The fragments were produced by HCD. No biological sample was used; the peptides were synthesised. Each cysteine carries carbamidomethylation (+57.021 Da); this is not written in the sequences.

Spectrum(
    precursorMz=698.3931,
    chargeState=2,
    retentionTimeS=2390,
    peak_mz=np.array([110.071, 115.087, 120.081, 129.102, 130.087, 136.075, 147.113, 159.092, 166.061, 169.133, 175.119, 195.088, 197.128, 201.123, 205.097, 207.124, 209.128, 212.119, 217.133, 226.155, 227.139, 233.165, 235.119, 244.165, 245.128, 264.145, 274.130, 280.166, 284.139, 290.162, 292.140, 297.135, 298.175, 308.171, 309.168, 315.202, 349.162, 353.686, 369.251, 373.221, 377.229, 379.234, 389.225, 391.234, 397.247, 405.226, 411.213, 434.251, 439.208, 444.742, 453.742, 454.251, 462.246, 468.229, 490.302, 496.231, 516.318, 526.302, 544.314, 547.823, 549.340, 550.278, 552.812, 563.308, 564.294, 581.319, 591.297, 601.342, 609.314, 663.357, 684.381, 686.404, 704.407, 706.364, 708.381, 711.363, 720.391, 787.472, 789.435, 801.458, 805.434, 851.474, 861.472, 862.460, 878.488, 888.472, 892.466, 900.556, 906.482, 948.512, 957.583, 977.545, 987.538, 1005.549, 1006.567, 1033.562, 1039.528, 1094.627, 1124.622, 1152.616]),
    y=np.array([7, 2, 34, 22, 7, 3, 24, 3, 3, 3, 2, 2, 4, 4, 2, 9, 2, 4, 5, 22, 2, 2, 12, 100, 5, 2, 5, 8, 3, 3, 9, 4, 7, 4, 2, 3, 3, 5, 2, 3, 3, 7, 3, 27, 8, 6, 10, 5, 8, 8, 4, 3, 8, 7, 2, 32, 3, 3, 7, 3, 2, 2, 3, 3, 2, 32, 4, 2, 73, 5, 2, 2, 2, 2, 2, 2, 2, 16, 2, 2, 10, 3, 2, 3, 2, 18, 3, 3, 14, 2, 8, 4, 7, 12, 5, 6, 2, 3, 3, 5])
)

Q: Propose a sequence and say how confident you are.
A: FGPHGIPVTVFPK (prob. 0.99)

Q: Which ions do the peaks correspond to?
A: 110.07 [Imm-H], 120.08 [Imm-F], 129.10 [y1-H2O], 130.09 [y1-NH3], 147.11 [y1], 169.13 [int. PV-CO], 195.09 [int. HG], 197.13 [int. PV], 201.12 [int. VT], 205.10 [b2], 207.12 [int. PH-CO], 217.13 [int. FP-CO], 226.16 [y2-H2O], 227.14 [y2-NH3], 235.12 [int. PH], 244.17 [y2], 245.13 [int. FP], 280.17 [int. PVT-H2O], 284.14 [b3-H2O], 292.14 [int. GPH], 298.18 [int. PVT], 308.17 [int. HGI], 349.16 [int. GPHG], 353.69 [b7^2+], 373.22 [y3-H2O], 391.23 [y3], 397.25 [int. PVTV], 405.23 [int. PHGI], 411.21 [a4], 439.21 [b4], 444.74 [b9-H2O^2+], 453.74 [b9^2+], 490.30 [y4], 496.23 [b5], 544.31 [int. PVTVF], 547.82 [y10^2+], 581.32 [a6], 591.30 [b6-H2O], 601.34 [int. PHGIPV], 609.31 [b6], 706.36 [b7], 787.47 [y7], 805.43 [b8], 878.49 [a9], 888.47 [b9-H2O], 900.56 [y8], 906.48 [b9], 957.58 [y9], 987.54 [b10-H2O], 1005.55 [b10], 1094.63 [y10], 1124.62 [a11], 1152.62 [b11]

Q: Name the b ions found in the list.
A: b2, b4, b5, b6, b7, b8, b9, b10 and b11.

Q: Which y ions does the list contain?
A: y1, y2, y3, y4, y7, y8, y9 and y10.

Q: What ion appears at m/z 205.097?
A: m/z 205.097: b2, the first 2 residues (FG), charge 1+.

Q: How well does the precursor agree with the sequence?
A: Taking 698.3928 as the calculated m/z, the error equals +0.4 ppm.